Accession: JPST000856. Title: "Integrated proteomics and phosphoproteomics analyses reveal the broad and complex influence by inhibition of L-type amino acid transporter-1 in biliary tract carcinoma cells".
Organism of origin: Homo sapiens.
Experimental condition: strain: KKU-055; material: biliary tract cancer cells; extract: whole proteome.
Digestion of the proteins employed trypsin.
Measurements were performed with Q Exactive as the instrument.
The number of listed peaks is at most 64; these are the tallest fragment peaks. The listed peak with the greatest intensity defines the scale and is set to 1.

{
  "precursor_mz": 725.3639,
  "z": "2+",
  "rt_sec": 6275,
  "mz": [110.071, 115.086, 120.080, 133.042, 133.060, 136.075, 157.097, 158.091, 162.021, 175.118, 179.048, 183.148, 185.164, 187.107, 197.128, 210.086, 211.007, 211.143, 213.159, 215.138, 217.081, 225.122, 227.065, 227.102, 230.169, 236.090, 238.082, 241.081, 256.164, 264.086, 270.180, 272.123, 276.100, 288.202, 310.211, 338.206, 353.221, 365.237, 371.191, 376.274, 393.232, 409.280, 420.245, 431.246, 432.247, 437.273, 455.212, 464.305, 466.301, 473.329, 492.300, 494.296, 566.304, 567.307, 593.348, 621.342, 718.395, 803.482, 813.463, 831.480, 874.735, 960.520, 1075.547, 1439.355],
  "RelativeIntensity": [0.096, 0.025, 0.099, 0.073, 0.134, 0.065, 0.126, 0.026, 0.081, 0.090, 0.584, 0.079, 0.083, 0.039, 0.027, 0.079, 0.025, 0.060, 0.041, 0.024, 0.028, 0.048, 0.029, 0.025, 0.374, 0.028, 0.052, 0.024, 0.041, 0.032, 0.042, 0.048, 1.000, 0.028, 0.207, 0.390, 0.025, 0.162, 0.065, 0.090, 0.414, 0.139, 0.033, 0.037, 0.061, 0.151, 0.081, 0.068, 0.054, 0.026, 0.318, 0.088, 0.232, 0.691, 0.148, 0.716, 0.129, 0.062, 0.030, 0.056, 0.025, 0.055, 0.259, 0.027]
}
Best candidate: (tmt)-YVEPIEDVPC(cam)
How sure: good
PTMs: a TMT 6/10/11-plex tag on the N-terminus and carbamidomethylation on C10
Matched intensity: 56%
Bond coverage: 9 of 9
Source protein: Elongation factor 2 (EEF2, P13639)
Location: 457-466
Observed mass: 1448.713 Da
Peptide ends: one end was not made by the enzyme
Explained peaks: 179.048 -> y1 | 276.100 -> y2 | 393.232 -> b1 | 492.300 -> b2 | 621.342 -> b3 | 718.395 -> b4 | 831.480 -> b5 | 960.520 -> b6 | 1075.547 -> b7 | 813.463 -> b5-H2O | 365.237 -> a1 | 464.305 -> a2 | 593.348 -> a3 | 803.482 -> a5 | 183.148 -> int(PI-CO) | 197.128 -> int(VP) | 211.143 -> int(PI) | 227.102 -> int(EP) | 455.212 -> int(PIED) | 133.042 -> immonium C(cam) | 136.075 -> immonium Y | 230.169 -> intact tag